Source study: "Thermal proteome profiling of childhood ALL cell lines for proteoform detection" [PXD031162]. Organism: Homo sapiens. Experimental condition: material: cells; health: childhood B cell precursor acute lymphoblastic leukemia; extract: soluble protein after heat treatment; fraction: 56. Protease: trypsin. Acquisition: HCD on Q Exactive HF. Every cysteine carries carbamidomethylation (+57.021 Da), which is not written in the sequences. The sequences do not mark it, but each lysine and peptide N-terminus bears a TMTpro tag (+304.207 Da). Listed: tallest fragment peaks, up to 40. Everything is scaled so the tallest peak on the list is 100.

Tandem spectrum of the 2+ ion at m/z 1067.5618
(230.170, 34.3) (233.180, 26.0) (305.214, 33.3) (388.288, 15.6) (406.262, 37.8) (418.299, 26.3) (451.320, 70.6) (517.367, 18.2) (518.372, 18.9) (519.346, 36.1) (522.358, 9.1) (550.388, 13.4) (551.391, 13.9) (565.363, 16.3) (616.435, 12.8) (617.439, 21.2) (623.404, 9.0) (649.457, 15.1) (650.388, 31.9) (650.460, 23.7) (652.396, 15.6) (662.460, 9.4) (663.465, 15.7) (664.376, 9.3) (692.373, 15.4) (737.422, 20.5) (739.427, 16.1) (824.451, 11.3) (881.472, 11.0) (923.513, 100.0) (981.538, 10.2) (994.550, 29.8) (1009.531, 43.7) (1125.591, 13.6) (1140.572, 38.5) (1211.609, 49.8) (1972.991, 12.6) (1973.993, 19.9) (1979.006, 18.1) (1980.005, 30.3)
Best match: TLMSSGQMAPSSSNK [firm]
Mods: only the fixed ones; Elemental formula: C76[13C]14H154N20[15N]4O30S2; Precursor mass error: +1.7 ppm; Explained intensity: 60%; Bond coverage: 13 of 14; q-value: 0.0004; Taxon: Homo sapiens; Observed mass: 2133.109 Da
Peaks accounted for: 305.214 tag ion; 406.262 b1; 451.320 y1; 519.346 b2; 565.363 y2; 650.388 b3; 652.396 y3; 737.422 b4; 739.427 y4; 824.451 b5; 881.472 b6; 923.513 y6; 981.538 a7; 994.550 y7; 1009.531 b7; 1125.591 y8; 1140.572 b8; 1211.609 b9